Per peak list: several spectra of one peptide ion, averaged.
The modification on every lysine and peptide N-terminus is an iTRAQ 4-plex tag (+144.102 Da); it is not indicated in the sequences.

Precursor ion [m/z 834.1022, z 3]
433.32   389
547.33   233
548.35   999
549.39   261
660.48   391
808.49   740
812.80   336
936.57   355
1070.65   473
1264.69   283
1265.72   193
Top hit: LGEHNIDVLEGNEQFIN(+0.98)AAK (0.75); or LGEHNIDVLEGNEQ(+0.98)FINAAK (0.10)
Localization is not certain.
What each peak is under the best match: y(3) (433.32); y(4) (548.35); y(7) (936.57); b(10) (1264.69); y(6) or b(6) (808.49); y(4) iso1 (549.39); b(10) iso1 (1265.72)

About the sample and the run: Sample species: Arabidopsis thaliana. Fragment ions were generated by CID. Fragments were measured at unit resolution, so match them within 0.5 m/z.